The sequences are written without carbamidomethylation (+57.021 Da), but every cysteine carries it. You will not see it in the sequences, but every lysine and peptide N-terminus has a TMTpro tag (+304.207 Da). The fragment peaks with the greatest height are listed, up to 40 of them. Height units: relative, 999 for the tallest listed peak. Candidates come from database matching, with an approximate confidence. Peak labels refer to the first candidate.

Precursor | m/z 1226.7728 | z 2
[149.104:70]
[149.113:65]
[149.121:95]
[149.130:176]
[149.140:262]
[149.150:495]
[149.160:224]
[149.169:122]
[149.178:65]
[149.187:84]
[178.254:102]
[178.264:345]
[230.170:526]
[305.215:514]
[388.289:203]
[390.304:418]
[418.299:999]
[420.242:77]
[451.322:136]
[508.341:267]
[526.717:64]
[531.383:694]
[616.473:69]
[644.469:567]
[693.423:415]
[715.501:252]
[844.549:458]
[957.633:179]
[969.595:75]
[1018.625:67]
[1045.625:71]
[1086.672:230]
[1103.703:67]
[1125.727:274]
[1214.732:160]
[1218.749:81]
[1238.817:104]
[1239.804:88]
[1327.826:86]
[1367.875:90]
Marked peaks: 418.299 b_1+; 531.383 b_2+; 644.469 b_3+; 305.215 cleaved tag; 844.549 b_5+; 390.304 a_1+; 693.423 y_4+; 1125.727 y_5+; 508.341 y_2+; 715.501 b_4+; 1086.672 b_7+; 957.633 b_6+; 1214.732 b_8+; 451.322 y_1+; 1238.817 y_6+; 1327.826 b_9+; 616.473 a_3+
Shortlist:
#1 ILLAELEQLKGQGK, secure, 99%
Mods: only the fixed ones
Calculated mass: 2451.5246 Da
Cleavages seen: 12 of 13
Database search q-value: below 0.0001
Protein's organism: Mus musculus
Order not shown by the fragments: G11-Q12

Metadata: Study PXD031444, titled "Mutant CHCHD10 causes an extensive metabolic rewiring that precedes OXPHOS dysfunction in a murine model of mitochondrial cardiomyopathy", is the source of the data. The sample originates from Mus musculus. The sample: material: heart. The peptides come from proteins digested with trypsin. Spectra were acquired by HCD fragmentation; the instrument was Orbitrap Fusion Lumos.